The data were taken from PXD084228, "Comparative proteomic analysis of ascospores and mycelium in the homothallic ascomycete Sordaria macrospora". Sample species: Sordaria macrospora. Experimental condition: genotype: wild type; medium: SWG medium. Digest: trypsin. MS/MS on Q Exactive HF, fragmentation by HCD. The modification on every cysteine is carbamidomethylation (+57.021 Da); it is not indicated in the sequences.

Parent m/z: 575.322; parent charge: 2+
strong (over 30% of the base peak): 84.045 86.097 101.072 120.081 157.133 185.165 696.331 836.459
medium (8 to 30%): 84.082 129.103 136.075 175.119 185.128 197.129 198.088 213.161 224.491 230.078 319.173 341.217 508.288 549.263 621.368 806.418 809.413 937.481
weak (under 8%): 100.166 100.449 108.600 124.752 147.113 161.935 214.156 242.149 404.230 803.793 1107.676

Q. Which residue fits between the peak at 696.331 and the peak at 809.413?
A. A difference of 113.082 is observed; it matches leucine or isoleucine (L/I), residue mass 113.084.

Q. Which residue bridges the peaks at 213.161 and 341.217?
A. It works out to 128.056, which fits glutamine (Q) (residue mass 128.059).

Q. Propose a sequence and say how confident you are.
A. LVQLFTESGR [near certain]

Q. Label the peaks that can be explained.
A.
175.12: y1
319.17: y3
549.26: y5
696.33: y6
809.41: y7
937.48: y8
213.16: b2
341.22: b3
185.17: a2
214.16: QL-28 internal
242.15: QL internal
84.05: E-18 immonium
86.10: L/I immonium
101.07: Q immonium
120.08: F immonium

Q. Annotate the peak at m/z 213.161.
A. m/z 213.161 is assigned as b2, that is, the first 2 residues (LV), charge 1+.